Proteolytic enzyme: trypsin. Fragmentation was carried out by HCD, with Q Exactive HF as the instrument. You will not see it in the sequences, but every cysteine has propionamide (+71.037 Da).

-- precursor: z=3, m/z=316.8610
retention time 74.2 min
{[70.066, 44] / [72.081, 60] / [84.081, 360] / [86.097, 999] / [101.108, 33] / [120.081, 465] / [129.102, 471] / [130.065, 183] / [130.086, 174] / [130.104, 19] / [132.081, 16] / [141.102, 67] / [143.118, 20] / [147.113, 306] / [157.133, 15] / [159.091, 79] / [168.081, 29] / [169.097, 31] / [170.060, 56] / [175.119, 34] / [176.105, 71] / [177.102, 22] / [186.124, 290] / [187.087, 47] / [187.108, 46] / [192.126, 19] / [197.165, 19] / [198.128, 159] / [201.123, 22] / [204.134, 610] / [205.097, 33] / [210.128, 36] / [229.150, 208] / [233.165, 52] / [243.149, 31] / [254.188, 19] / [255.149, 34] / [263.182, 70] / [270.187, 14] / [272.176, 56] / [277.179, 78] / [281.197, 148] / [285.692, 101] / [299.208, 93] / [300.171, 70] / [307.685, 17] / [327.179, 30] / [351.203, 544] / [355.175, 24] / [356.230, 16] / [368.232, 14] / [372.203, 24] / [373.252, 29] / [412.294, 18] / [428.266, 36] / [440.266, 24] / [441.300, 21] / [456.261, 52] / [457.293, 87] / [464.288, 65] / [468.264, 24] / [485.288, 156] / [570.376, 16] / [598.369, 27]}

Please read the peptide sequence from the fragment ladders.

The 3+ precursor at m/z 316.8610 corresponds to a neutral mass of 947.561 Da.

The y ions, taken from the C-terminus, build up from water plus a proton (19.018):
y1 147.113: +128.095 = K
y2 204.134: +57.021 = G
y3 351.203: +147.069 = F
y4 464.288: +113.085 = L/I
Last y ion to MH+: 484.28 = an unassigned stretch

b ions in order from the N-terminus, measured from a proton (1.007):
b2 186.124: +185.117 = possibly G + K
b3 299.208: +113.084 = L/I
b4 485.288: +186.080 = W
b5 598.369: +113.081 = L/I
(MH+ - H2O) less the final b ion: 332.19 = an unassigned stretch

So far the sequence reads [185.117]LWLFGK, with masses in place of the unread parts. L stands for leucine or isoleucine, which have the same mass.

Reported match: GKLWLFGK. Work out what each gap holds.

Gap 185.117 -> GK (185.116)
Peptide mass: 947.559 Da (calculated).

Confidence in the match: very high, 99%
Peak annotations: K-NH3 immonium 84.081, L/I immonium 86.097, K immonium 101.108, F immonium 120.081, y1-H2O 129.102, y1-NH3 130.086, y1-H2O isotope 130.104, b3-H2O++ 141.102, y1 147.113, W immonium 159.091, b2-NH3 169.097, y3++ 176.105, int. FG-CO 177.102, b2 186.124, y2-NH3 187.108, y2 204.134, int. FG 205.097, b4++ 243.149, int. LW-CO 272.176, b3-H2O 281.197, b3 299.208, int. LW 300.171, y3 351.203, int. KLW 428.266, a4 457.293, y4 464.288, b4-NH3 468.264, b4 485.288, a5 570.376, b5 598.369